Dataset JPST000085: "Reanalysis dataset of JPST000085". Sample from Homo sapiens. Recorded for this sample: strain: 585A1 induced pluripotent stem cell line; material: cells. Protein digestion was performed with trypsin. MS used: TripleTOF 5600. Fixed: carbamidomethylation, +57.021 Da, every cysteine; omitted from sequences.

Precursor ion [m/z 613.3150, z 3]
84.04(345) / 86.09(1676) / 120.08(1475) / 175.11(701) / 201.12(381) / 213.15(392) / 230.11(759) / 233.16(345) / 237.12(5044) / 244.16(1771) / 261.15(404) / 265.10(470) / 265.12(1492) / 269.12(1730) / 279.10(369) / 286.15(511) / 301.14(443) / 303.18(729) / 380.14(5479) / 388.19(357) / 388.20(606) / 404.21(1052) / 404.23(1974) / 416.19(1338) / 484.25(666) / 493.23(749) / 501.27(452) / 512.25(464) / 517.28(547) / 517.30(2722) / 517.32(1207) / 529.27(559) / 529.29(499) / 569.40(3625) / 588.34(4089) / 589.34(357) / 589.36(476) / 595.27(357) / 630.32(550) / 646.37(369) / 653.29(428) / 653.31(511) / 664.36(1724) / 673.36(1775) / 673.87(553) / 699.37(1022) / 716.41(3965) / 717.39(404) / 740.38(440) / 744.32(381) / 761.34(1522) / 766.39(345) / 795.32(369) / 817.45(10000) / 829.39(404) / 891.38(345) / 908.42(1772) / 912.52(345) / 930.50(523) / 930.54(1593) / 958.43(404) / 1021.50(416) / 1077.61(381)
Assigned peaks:
- b2, 265.12
- int. PGN, 269.12
- int. YD, 279.10
- y2-17, 286.15
- y2, 303.18
- b3, 380.14
- y3, 404.23
- int. PGNF, 416.19
- b4, 493.23
- y4, 517.30
- int. PGNFL, 529.27
- y5, 588.34
- y12-18^2, 664.36
- y12^2, 673.36
- y6-17, 699.37
- y6, 716.41
- b7-17, 744.32
- b7, 761.34
- y7, 817.45
- b8-17, 891.38
- b8, 908.42
- y8-18, 912.52
- y8, 930.54
- b9, 1021.50
- y9, 1077.61
Top hit: TYDLPGNFLTQALTQR
How sure: 99%
Other possibilities: none found
Theoretical neutral mass: 1836.9370 Da; Precursor error: -7.5 ppm; Explained intensity: 61%; Cleavages seen: 11 of 15; Order taken from the database: T1-Y2, P5-N7, Q15-R16